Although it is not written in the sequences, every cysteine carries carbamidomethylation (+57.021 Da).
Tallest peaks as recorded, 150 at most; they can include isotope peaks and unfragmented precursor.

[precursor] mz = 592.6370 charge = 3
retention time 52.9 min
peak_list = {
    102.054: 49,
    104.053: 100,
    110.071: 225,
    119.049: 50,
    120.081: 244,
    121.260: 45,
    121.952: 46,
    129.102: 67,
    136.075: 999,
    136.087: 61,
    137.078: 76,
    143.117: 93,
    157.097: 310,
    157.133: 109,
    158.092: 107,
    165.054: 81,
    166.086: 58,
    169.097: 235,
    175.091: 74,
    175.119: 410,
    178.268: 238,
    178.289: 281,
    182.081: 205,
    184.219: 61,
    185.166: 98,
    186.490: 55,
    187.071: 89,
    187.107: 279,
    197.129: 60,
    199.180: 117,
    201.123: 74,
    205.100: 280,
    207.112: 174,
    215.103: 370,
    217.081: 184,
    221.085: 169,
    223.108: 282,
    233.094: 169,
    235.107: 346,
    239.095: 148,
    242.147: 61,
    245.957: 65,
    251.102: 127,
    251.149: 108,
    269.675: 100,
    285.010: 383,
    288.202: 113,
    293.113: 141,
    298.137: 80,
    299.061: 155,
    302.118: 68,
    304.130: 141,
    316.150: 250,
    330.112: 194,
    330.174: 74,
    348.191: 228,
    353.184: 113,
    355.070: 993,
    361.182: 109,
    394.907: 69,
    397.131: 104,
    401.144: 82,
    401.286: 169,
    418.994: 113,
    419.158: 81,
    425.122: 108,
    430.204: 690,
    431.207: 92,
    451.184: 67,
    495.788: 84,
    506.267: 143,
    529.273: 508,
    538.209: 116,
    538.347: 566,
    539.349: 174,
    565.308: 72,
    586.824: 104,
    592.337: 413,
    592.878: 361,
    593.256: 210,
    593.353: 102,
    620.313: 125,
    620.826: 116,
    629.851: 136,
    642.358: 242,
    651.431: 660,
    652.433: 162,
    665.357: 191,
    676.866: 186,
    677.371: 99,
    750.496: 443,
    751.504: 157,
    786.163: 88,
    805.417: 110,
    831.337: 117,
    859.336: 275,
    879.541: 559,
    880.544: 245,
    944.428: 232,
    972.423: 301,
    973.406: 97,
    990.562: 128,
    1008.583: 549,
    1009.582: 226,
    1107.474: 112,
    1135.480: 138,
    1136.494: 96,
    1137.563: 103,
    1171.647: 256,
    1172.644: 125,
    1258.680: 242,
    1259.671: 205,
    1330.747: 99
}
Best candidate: VDTMASYEEVLHLLR, confident, 99%
Formula: C78H126N20O25S
Theoretical neutral mass: 1774.8924 Da
Bond coverage: 13 of 14
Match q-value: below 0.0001
Protein match: Calsyntenin-1 (CLSTN1, O94985)
Residues: 762-776
Organism: Homo sapiens
Measured neutral mass: 1774.889 Da
Order taken from the database: V1-D2
Fragment matches:
102.054,Imm-E
104.053,Imm-M
110.071,Imm-H
136.075,Imm-Y
137.078,Imm-Y M+1
158.092,y1-NH3+
175.119,y1+
187.107,a2+
215.103,b2+
269.675,y4++
288.202,y2+
298.137,b3-H2O+
304.130,int TMA
316.150,b3+
401.286,y3+
419.158,int DTMA
451.184,int ASYE
495.788,y8-H2O++
538.347,y4+
539.349,y4+ M+1
651.431,y5+
652.433,y5+ M+1
665.357,y11++
750.496,y6+
751.504,y6+ M+1
879.541,y7+
880.544,y7+ M+1
1008.583,y8+
1009.582,y8+ M+1
1107.474,b10-H2O+
1171.647,y9+
1172.644,y9+ M+1
1258.680,y10+

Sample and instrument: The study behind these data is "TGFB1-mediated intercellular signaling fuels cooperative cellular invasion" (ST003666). Sample: Homo sapiens. Sample details: material: conditioned medium; strain: follower subpopulation. The digest was prepared with trypsin. Tandem mass spectra were obtained on Thermo Orbitrap Fusion Lumos Tribrid by means of HCD fragmentation.